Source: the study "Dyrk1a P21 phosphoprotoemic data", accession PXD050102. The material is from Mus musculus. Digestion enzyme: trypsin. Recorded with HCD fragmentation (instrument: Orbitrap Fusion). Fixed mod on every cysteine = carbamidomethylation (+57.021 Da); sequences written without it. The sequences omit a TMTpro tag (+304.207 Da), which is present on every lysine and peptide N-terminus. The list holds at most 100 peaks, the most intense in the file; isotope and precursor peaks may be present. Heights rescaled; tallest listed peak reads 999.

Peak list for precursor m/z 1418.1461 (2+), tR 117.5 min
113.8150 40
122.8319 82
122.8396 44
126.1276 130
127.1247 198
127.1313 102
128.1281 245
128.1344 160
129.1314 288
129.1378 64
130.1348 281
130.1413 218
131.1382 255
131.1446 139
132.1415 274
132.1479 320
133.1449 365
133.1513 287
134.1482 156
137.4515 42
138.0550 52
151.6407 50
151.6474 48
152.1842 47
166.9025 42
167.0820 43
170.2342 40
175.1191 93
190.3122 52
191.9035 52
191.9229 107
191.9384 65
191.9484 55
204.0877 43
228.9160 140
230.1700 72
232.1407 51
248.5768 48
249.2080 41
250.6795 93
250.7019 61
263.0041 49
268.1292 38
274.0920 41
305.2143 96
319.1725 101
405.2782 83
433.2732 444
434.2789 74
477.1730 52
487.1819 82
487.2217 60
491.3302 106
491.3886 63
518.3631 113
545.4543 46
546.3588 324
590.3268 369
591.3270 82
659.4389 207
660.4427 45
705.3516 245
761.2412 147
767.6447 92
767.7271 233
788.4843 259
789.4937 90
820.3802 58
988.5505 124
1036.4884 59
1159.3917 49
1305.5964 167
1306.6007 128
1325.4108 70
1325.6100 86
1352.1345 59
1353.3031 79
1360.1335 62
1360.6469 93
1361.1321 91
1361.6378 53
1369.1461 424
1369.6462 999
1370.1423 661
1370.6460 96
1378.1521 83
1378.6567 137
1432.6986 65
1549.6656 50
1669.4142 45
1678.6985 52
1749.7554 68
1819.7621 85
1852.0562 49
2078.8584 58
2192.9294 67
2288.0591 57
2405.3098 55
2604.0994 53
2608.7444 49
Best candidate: QILEMS(+79.97)AEEDNLEEDDTAVSGR (highly likely, 90%)
PTMs: phosphorylation on S6; Formula: C106[13C]7H185N28[15N]2O50PS; Matched intensity: 71%; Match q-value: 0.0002; Species: Mus musculus; Order taken from the database: M5-S6, E9-D10, N11-E14, T17-V19
Assignments:
1369.6462: parent-98^2+ iso1
1370.1423: parent-98^2+ iso2
433.2732: b1
1369.1461: parent-98^2+
590.3268: y6
133.1449: reporter
546.3588: b2
132.1479: reporter
129.1314: reporter
133.1513: reporter
130.1348: reporter
132.1415: reporter
788.4843: b4
131.1382: reporter
705.3516: y7
128.1281: reporter
130.1413: reporter
659.4389: b3
127.1247: reporter
1305.5964: y12
128.1344: reporter
134.1482: reporter
131.1446: reporter
126.1276: reporter
1306.6007: y12 iso1
988.5505: b6-98
518.3631: a2
127.1313: reporter
319.1725: y3
1370.6460: parent-98^2+ iso3
305.2143: whole tag
175.1191: y1
789.4937: b4 iso1
405.2782: a1
591.3270: y6 iso1
434.2789: b1 iso1
1749.7554: y16
1432.6986: b10-98
129.1378: reporter
820.3802: y8
2078.8584: y19-98
2604.0994: b20
1678.6985: y15
232.1407: y2
1549.6656: y14
660.4427: b3 iso1